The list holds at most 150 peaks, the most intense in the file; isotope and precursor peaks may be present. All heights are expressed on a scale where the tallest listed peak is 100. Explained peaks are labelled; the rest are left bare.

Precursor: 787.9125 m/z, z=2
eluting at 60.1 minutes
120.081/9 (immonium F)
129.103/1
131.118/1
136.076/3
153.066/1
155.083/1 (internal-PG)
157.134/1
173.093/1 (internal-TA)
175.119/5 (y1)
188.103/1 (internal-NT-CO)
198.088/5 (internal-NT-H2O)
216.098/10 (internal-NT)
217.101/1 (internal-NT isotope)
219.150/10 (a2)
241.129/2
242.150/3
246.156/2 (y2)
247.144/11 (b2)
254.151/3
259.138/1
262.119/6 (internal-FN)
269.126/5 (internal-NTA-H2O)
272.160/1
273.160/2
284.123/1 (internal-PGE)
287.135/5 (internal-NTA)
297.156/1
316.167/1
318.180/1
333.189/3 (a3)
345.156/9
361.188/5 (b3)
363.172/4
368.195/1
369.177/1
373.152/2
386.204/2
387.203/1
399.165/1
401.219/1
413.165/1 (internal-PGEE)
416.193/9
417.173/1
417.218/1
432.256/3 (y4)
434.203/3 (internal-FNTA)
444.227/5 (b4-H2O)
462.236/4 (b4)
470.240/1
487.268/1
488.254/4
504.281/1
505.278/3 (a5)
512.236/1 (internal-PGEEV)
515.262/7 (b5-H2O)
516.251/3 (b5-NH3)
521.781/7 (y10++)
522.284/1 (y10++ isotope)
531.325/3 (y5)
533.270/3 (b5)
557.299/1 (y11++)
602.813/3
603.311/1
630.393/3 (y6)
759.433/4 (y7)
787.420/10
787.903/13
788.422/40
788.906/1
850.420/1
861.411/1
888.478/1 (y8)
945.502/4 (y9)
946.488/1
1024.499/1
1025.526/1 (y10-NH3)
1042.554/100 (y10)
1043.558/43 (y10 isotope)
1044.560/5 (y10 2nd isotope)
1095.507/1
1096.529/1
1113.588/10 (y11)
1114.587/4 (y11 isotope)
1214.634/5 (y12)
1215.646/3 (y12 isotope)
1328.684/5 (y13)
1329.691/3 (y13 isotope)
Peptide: VFNTAPGEEVVSVAR
Est. probability: 0.99
Calculated monoisotopic mass: 1573.8100 Da
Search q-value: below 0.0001
Source protein: DNA gyrase subunit A (gyrA, A1B8T7)
Protein positions: 888-902
Precursor neutral mass: 1573.810 Da
Residues the ladder does not order: V1-F2, S12-V13

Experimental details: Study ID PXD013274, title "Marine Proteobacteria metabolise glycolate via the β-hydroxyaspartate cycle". Source species: Paracoccus denitrificans PD1222. The study asks how marine Proteobacteria assimilate glyoxylate derived from glycolate, and proposes the β-hydroxyaspartate cycle. The proteome of Paracoccus denitrificans grown on glycolate was compared with growth on succinate, with four replicate cultures per carbon source. Recorded for this sample: strain: PD1222; material: cells; time: mid-exponential phase; extract: SDS lysate, tryptic peptides (SP3). Protein cleavage by trypsin. Spectra from Q Exactive.